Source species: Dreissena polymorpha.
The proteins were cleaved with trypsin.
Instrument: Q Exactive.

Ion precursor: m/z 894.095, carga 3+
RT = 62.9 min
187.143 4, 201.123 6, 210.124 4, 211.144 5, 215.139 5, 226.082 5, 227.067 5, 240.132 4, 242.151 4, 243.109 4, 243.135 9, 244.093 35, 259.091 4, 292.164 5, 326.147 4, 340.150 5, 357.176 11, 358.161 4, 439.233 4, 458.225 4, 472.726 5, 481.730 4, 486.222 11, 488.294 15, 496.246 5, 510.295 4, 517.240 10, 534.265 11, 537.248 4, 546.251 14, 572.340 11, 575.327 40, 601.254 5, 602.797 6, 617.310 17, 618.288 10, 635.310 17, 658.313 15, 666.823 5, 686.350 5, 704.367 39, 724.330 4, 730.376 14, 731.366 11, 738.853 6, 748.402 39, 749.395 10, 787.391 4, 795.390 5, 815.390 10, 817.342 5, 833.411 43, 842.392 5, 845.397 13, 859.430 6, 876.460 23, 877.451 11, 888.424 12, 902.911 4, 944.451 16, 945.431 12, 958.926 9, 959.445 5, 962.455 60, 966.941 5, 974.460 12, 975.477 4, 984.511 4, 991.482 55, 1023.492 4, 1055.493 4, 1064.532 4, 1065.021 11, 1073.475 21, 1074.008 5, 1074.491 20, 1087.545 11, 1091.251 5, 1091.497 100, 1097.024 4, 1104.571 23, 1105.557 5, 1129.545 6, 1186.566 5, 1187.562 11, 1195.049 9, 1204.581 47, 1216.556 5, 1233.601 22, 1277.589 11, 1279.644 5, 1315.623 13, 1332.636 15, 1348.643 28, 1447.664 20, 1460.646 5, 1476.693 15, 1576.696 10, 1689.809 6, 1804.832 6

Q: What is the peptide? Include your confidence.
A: KYNQTIQDLEDQLEEEESGRQK [confident, 99%]

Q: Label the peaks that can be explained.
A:
internal-TI-CO 187.143
internal-TI 215.139
internal-IQ 242.151
internal-NQ 243.109
internal-LE 243.135
internal-QD 244.093
internal-EE 259.091
b2 292.164
internal-DLE-H2O 340.150
internal-IQD 357.176
internal-DLE 358.161
internal-TIQD 458.225
y8-H2O 2+ 472.726
y8 2+ 481.730
internal-QDLE 486.222
y4 488.294
b8 2+ 496.246
b4-NH3 517.240
b4 534.265
y9-H2O 2+ 537.248
y9 2+ 546.251
y5 575.327
y10 2+ 602.797
b10 2+ 617.310
b5-NH3 618.288
b5 635.310
y11-NH3 2+ 658.313
y11 2+ 666.823
y6-H2O 686.350
y6 704.367
y12 2+ 724.330
b6-NH3 731.366
b12 2+ 738.853
b6 748.402
b13 2+ 795.390
y7-H2O 815.390
y7 833.411
y14 2+ 845.397
b7-NH3 859.430
b7 876.460
prec-NH3 3+ 888.424
y15 2+ 902.911
y8-H2O 944.451
y8-NH3 945.431
y8 962.455
y16 2+ 966.941
b8-NH3 974.460
b8 991.482
y17 2+ 1023.492
y9-H2O 1073.475
y18 2+ 1074.008
b9-NH3 1087.545
y9 1091.497
b9 1104.571
y10-H2O 1186.566
y10-NH3 1187.562
y20 2+ 1195.049
y10 1204.581
b10 1233.601
y11-NH3 1315.623
y11 1332.636
b11 1348.643
y12 1447.664
b12 1476.693
y13 1576.696
y14 1689.809
y15 1804.832

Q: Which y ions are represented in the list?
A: y4, y5, y6, y7, y8, y9, y10, y11, y12, y13, y14, y15, y16, y17, y18 and y20.